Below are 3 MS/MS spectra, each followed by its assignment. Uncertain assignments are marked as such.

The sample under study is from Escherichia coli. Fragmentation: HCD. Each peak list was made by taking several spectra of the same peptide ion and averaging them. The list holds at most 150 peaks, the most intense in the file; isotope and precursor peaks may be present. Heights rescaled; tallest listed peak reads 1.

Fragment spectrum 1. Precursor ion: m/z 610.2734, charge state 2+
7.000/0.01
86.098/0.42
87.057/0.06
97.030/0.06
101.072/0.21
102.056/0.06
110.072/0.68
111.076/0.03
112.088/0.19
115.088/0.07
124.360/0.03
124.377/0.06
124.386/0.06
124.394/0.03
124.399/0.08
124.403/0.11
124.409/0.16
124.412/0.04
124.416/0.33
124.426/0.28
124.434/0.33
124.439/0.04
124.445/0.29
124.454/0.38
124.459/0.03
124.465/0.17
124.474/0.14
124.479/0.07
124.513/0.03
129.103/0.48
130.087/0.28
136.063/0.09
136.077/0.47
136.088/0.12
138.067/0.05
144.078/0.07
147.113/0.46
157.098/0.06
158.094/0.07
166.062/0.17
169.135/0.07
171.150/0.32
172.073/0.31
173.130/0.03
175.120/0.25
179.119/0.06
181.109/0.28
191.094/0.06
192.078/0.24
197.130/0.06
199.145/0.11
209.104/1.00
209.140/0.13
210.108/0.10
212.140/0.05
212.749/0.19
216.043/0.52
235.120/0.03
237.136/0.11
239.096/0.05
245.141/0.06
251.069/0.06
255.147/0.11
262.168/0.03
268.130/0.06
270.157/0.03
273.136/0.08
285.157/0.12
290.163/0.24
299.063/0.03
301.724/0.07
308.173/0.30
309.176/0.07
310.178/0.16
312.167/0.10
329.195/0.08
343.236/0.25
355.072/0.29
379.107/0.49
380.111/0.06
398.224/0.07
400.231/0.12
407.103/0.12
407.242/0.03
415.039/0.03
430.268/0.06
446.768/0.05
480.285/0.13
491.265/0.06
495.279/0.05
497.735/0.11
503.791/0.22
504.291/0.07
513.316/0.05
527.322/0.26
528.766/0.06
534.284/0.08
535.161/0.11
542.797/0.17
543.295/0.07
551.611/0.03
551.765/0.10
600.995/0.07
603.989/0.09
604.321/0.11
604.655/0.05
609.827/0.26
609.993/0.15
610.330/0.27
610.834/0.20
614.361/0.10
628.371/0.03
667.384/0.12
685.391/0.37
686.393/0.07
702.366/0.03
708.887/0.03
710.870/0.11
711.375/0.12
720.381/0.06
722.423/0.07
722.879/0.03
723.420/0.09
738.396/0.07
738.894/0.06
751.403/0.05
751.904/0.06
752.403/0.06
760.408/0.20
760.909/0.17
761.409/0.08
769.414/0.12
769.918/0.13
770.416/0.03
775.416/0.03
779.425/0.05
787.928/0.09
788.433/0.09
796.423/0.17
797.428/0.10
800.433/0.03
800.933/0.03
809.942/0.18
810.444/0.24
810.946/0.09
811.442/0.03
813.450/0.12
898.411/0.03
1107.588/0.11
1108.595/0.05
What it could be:
1. YY[Phospho]QGTPSPVK: favoured, 80%
2. Y[Phospho]YQGTPSPVK: outside chance, 20%
These differ only in where the modification sits.
Peak labels (top candidate): 147.113: y1 | 343.236: y3 | 430.268: y4 | 527.322: y5 | 628.371: y6 | 685.391: y7 | 813.450: y8 | 407.103: b2 | 535.161: b3 | 129.103: y1-H2O | 130.087: y1-NH3 | 667.384: y7-H2O | 796.423: y8-NH3 | 398.224: y8-H2O(2+) | 379.107: a2 | 101.072: immonium Q | 136.077: immonium Y | 216.043: immonium Y(ph) | 380.111: a2+i | 686.393: y7+i | 797.428: y8-NH3+i

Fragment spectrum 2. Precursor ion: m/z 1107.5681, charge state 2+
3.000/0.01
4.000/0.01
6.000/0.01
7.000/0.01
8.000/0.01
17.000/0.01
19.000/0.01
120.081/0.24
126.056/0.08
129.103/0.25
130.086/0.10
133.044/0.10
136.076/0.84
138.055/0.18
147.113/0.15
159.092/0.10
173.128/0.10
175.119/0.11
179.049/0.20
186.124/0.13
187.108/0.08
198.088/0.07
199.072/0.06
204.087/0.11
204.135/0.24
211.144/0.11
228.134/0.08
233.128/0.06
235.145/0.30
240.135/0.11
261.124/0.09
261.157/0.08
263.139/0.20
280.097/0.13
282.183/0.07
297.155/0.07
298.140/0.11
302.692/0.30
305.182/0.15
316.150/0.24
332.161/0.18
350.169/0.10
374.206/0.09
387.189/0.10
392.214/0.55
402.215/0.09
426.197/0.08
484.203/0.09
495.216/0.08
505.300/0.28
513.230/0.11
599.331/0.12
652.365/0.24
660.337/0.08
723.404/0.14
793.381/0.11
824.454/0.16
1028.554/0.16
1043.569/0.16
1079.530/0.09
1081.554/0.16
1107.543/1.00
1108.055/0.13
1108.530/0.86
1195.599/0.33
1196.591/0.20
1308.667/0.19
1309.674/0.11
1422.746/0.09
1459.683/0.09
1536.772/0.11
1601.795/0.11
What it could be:
1. VYSAGSLDLINEQTAFISTGK: secure, 99%
Theoretical neutral mass: 2213.1216 Da; Explained intensity: 52%; Stretches of unproven order: V1-Y2, A4-D8, E12-Q13
Peak labels: 147.113: y1 | 204.135: y2 | 305.182: y3 | 392.214: y4 | 505.300: y5 | 652.365: y6 | 723.404: y7 | 824.454: y8 | 1081.554: y10 | 1195.599: y11 | 1308.667: y12 | 263.139: b2 | 350.169: b3 | 793.381: b8 | 129.103: y1-H2O | 130.086: y1-NH3 | 186.124: y2-H2O | 187.108: y2-NH3 | 374.206: y4-H2O | 332.161: b3-H2O | 660.337: b7-H2O | 235.145: a2 | 228.134: int. IN | 261.157: int. FI | 298.140: int. SLD-H2O | 316.150: int. SLD | 120.081: immonium F | 136.076: immonium Y | 1196.591: y11+i | 1309.674: y12+i

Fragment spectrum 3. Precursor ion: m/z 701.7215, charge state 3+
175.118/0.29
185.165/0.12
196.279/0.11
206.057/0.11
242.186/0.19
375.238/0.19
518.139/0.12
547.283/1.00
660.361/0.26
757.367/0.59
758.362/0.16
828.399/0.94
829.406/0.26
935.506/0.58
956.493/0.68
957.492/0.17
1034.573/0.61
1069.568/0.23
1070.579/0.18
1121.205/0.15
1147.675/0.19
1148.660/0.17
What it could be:
1. VYRVAFQAVIKAGQYAYR: probable, 90%
Theoretical neutral mass: 2102.1425 Da; Explained intensity: 67%; Stretches of unproven order: V1-A8, G13-Y17
Peak labels: 175.118: y1 | 757.367: y6 | 828.399: y7 | 956.493: y8 | 1069.568: y9 | 935.506: b8 | 1034.573: b9 | 242.186: int. IK | 758.362: y6+i | 829.406: y7+i | 957.492: y8+i | 1070.579: y9+i